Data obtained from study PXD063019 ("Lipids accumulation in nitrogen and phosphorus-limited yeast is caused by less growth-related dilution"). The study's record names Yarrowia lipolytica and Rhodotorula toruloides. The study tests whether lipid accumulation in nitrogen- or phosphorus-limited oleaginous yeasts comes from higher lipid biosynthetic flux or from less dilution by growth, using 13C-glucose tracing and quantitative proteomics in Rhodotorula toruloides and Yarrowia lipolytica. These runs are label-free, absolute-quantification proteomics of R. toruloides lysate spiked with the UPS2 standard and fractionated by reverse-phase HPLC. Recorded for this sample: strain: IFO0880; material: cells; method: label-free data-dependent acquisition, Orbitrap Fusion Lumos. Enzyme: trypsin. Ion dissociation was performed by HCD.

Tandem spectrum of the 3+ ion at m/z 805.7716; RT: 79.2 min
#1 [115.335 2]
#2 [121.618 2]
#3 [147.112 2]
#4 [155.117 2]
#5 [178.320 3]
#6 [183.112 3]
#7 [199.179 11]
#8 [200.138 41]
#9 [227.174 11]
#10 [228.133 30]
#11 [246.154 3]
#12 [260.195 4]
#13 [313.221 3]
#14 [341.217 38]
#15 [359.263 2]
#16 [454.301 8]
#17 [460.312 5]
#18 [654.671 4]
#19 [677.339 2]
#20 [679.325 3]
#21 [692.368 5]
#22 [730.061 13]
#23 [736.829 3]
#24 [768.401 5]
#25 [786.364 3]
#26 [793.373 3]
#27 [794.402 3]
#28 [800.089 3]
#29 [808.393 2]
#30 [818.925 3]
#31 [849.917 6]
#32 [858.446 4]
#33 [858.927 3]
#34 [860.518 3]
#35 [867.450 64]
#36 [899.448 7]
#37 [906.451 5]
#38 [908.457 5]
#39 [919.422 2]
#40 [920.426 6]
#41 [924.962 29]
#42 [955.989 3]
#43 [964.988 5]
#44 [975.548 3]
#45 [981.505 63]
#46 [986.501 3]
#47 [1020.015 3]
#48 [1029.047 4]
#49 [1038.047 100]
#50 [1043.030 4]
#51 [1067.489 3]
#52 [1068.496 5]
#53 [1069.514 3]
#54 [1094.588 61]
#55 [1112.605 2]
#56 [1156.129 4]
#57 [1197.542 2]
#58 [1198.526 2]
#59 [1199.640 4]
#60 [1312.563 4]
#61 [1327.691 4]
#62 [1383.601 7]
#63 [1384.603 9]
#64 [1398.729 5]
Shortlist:
1. NLIILDPTHAQSHDWTITVIK	99%
Formula: C110H175N29O32
Precursor mass error: -1.2 ppm
Bonds covered: 17 of 20
Observed mass: 2414.293 Da
Interpreted peaks:
147.112	y1+
199.179	int LI-CO
200.138	a2+
227.174	int LI
228.133	b2+
260.195	y2+
313.221	a3+
341.217	b3+
359.263	y3+
454.301	b4+
460.312	y4+
692.368	y18+++
730.061	y19+++
768.401	y13++
800.089	parent-NH3+++
818.925	y14++
858.446	y15-H2O++
858.927	y15-NH3++
860.518	y7+
867.450	y15++
924.962	y16++
975.548	y8+
981.505	y17++
1020.015	b18-H2O++
1029.047	y18-H2O++
1038.047	y18++
1094.588	y19++
1112.605	y9+
1199.640	y10+
1327.691	y11+
1398.729	y12+